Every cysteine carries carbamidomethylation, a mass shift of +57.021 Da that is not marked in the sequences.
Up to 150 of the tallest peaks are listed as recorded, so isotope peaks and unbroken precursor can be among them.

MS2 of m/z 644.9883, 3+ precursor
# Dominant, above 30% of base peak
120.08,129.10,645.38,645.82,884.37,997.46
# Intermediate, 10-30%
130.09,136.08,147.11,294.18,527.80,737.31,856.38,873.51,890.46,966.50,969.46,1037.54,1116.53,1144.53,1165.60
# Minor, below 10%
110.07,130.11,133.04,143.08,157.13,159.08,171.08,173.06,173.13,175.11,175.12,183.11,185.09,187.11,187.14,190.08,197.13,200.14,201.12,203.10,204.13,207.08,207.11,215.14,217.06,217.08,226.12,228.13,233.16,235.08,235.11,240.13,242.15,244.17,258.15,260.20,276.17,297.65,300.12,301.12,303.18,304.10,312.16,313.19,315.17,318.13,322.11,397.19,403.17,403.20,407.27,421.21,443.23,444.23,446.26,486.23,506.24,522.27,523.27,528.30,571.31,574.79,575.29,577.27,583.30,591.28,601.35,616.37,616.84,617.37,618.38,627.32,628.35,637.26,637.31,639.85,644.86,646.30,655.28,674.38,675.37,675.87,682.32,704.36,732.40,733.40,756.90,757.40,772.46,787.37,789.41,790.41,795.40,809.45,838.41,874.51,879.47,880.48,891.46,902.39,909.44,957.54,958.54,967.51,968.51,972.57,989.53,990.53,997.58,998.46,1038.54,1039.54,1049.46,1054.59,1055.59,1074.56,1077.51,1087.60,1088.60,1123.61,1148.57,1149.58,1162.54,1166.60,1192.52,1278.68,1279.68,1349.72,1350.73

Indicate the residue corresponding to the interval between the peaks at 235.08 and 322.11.
Subtraction gives 87.03, which matches the residue mass of serine (S) (87.03).

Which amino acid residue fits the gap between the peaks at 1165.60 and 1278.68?
A gap of 113.08 fits leucine or isoleucine (L/I), residue mass 113.08.

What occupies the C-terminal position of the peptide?
K = lysine.

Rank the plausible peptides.
M[+15.9949]SSVYAIQASFDSNLRK - 99%

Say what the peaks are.
147.11 is y(1), 617.37 is y(5), 732.40 is y(6), 879.47 is y(7), 966.50 is y(8), 1037.54 is y(9), 1165.60 is y(10), 583.30 is y(10)++, 1278.68 is y(11), 639.85 is y(11)++, 1349.72 is y(12), 675.37 is y(12)++, 756.90 is y(13)++, 235.08 is b(2), 322.11 is b(3), 655.28 is b(6), 129.10 is y(1)-H2O, 130.09 is y(1)-NH3, 200.14 is y(3)-NH3++, 1148.57 is y(10)-NH3, 574.79 is y(10)-NH3++, 171.08 is b(2)-CH4SO, 217.06 is b(2)-H2O, 304.10 is b(3)-H2O, 403.17 is b(4)-H2O, 591.28 is b(6)-CH4SO, 637.26 is b(6)-H2O, 704.36 is b(7)-CH4SO, 207.08 is a(2), 313.19 is internal AIQ, 315.17 is internal SNL, 421.21 is internal SVYA, 120.08 is imm F, 136.08 is imm Y, 130.11 is y(1)-H2O M+1, 575.29 is y(10)-NH3++ M+1, 618.38 is y(5) M+1, 675.87 is y(12)++ M+1, 733.40 is y(6) M+1, 757.40 is y(13)++ M+1, 880.48 is y(7) M+1, 967.51 is y(8) M+1, 968.51 is y(8) M+2, 1038.54 is y(9) M+1, 1039.54 is y(9) M+2, 1149.58 is y(10)-NH3 M+1, 1166.60 is y(10) M+1, 1279.68 is y(11) M+1, 1350.73 is y(12) M+1

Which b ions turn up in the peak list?
b2, b3 and b6.

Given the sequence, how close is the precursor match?
The theoretical value, m/z 644.9876, yields a relative error of +1.0 ppm.

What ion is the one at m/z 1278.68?
That peak, m/z 1278.68, is y(11): the last 11 residues (IQASFDSNLRK), charge 1+.

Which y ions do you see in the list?
y1, y5, y6, y7, y8, y9, y10, y11, y12 and y13.